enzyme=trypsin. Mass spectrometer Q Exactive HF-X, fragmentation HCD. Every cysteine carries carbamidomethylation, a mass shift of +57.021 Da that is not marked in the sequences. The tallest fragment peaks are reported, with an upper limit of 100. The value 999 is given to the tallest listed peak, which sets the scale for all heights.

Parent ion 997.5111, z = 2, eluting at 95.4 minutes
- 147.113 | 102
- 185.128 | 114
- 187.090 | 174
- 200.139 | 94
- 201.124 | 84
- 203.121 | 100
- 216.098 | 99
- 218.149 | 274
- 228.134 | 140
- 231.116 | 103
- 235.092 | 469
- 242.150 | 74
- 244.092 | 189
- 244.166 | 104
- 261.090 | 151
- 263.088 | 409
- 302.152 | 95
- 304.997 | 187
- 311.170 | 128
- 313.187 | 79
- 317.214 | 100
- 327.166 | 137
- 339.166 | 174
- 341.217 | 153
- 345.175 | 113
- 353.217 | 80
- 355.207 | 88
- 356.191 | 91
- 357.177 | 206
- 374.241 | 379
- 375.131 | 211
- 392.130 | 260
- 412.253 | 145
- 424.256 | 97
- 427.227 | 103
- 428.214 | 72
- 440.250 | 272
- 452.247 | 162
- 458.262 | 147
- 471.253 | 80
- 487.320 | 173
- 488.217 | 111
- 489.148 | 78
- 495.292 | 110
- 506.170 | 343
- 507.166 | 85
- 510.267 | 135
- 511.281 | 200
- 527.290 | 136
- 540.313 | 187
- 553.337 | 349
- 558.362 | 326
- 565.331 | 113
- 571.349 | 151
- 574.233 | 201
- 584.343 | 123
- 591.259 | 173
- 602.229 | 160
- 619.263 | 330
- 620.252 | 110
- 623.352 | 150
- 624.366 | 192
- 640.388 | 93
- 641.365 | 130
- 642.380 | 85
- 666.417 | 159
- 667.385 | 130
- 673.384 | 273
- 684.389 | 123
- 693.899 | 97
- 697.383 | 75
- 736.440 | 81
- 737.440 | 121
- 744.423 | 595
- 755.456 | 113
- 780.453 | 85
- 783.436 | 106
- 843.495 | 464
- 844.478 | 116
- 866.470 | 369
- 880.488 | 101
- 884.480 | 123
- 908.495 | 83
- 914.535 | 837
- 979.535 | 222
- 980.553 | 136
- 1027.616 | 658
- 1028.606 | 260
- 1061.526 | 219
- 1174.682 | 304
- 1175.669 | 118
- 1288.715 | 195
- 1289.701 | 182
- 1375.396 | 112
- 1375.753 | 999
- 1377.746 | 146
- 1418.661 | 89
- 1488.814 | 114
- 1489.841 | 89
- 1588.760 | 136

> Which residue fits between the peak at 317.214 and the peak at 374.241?
With a residue mass of 57.021, glycine (G) matches the gap of 57.027.

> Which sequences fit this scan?
#1 MMENIGNFLAVAESLGVAK, probability 0.99

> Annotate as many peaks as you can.
1375.753 [y_14] | 235.092 [a_2] | 263.088 [b_2] | 374.241 [y_4] | 866.470 [y_17^2] | 506.170 [b_4] | 619.263 [b_5] | 218.149 [y_2] | 392.130 [b_3] | 375.131 [int. MEN] | 357.177 [int. ENI] | 339.166 [int. ENI-H2O] | 591.259 [a_5] | 487.320 [y_5] | 602.229 [b_5-NH3] | 341.217 [int. LGVA] | 228.134 [int. GVA] | 1488.814 [y_15] | 488.217 [int. MENI] | 147.113 [y_1] | 317.214 [y_3] | 200.139 [y_2-H2O] | 201.124 [y_2-NH3] | 489.148 [b_4-NH3] | 242.150 [int. AVA]

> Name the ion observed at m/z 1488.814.
The annotation at m/z 1488.814 is y_15, which stands for the last 15 residues (IGNFLAVAESLGVAK), charge 1+.

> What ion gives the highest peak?
m/z 1375.753: y_14, the last 14 residues (GNFLAVAESLGVAK), charge 1+.